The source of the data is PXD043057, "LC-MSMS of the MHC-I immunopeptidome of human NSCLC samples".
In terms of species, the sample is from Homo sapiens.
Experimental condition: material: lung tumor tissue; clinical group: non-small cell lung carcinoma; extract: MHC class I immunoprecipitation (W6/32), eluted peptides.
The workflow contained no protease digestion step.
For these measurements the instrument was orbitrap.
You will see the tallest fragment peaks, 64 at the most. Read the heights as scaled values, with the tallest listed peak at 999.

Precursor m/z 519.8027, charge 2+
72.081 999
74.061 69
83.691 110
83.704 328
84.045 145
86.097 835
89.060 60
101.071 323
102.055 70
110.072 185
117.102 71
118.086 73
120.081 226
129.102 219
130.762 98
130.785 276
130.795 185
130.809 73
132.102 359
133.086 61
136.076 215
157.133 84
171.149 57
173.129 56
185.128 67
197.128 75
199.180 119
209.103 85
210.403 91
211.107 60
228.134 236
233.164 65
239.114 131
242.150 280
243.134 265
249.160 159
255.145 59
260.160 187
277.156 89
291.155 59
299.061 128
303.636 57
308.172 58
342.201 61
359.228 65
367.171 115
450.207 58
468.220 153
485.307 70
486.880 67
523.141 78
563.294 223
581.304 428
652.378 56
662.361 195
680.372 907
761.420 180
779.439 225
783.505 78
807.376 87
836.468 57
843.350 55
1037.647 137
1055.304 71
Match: THQTIVVQL, very high
PTMs: none
Monoisotopic mass: 1037.5869 Da
Precursor mass error: +3.8 ppm
Explained intensity: 61%
Species: Homo sapiens
Order taken from the database: T1-H2
Matched peaks: 72.081: imm(V), 74.061: a1, 84.045: imm(Q-NH3), 86.097: imm(L/I), 101.071: imm(Q), 110.072: imm(H), 132.102: y1, 228.134: internal VQ, 239.114: b2, 242.150: y2-H2O, 243.134: y2-NH3, 260.160: y2, 291.155: b5++, 342.201: y3-NH3, 359.228: y3, 367.171: b3, 450.207: b4-H2O, 468.220: b4, 563.294: b5-H2O, 581.304: b5, 652.378: a6, 662.361: b6-H2O, 680.372: b6, 779.439: b7